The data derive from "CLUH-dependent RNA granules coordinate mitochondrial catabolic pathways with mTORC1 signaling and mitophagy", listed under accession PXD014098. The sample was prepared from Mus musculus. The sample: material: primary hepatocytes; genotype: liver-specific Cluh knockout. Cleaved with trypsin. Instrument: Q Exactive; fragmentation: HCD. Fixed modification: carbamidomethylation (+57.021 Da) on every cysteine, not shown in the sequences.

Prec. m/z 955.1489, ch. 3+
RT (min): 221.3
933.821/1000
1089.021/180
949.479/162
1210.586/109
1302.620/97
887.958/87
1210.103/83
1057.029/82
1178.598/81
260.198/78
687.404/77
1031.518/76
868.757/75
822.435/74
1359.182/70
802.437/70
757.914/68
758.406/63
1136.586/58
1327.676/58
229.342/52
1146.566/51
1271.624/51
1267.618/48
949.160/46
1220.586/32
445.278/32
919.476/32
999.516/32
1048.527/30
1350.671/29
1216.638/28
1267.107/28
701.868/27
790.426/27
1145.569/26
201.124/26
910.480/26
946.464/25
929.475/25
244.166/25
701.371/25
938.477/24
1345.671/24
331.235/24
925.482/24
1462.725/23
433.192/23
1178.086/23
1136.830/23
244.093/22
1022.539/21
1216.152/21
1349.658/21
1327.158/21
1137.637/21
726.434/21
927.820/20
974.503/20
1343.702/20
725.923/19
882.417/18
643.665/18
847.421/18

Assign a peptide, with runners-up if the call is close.
- RM[+15.9949]ETRGAGVTLNVLEMTADDLENALK - 99%

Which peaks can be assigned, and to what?
260.198 (y2) | 331.235 (y3) | 445.278 (y4) | 687.404 (y6) | 802.437 (y7) | 1220.586 (y11) | 1349.658 (y12) | 1462.725 (y13) | 1216.152 (y23++) | 433.192 (b3) | 974.503 (b9) | 701.371 (b13++) | 757.914 (b14++) | 822.435 (b15++) | 887.958 (b16++) | 938.477 (b17++) | 1031.518 (b19++) | 1089.021 (b20++) | 1145.569 (b21++) | 1210.103 (b22++) | 1267.107 (b23++) | 1302.620 (b24++) | 1359.182 (b25++) | 1271.624 (y24-H2O++) | 1345.671 (y25-NH3++) | 929.475 (b17-H2O++) | 1136.586 (b21-H2O++) | 1350.671 (b25-NH3++) | 933.821 (p-CH4SO+++) | 949.160 (p-H2O+++) | 949.479 (p-NH3+++) | 201.124 (internal VT) | 244.093 (internal EN) | 701.868 (b13++ iso1) | 1267.618 (b23++ iso1)

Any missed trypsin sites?
The sequence shows 2: after R1 and R5.

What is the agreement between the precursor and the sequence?
The error is +1.2 ppm, given a calculated m/z of 955.1478.